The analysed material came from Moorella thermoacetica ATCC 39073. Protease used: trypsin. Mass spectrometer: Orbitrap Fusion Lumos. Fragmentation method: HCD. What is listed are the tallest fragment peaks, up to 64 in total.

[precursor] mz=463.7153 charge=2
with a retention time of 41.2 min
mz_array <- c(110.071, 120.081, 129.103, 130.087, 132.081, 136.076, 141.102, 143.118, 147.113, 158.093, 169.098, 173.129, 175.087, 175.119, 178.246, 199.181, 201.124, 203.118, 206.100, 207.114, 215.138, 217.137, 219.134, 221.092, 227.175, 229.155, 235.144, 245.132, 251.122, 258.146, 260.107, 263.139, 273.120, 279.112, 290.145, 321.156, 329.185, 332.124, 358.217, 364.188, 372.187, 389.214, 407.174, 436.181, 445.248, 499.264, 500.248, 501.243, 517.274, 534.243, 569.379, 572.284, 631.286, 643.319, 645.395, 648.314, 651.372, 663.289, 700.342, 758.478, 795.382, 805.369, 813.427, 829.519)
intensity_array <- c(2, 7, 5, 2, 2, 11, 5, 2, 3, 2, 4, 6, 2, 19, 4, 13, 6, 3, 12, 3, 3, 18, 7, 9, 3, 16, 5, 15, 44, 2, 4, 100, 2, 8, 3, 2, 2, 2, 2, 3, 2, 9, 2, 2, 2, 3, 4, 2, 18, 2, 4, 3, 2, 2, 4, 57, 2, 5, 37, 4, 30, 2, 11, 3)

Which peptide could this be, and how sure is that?
1. MFMQVDR, near certain

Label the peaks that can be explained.
648.314 y5, 251.122 a2, 795.382 y6, 175.119 y1, 517.274 y4, 389.214 y3, 279.112 b2, 120.081 imm F, 500.248 y4-NH3, 290.145 y2, 499.264 y4-H2O, 407.174 internal-FMQ, 158.093 y1-NH3, 372.187 y3-NH3, 631.286 y5-NH3, 273.120 y2-NH3

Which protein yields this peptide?
Pyruvate, phosphate dikinase (Moth_0607, Q2RKV2), residues 564 to 570; the same sequence is also encoded elsewhere (other genes: 1).

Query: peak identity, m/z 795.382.
m/z 795.382 corresponds to y6, i.e. the last 6 residues (FMQVDR), charge 1+.

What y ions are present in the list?
y1, y2, y3, y4, y5 and y6.

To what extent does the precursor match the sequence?
The theoretical m/z is 463.7148, which gives an error of +1.1 ppm.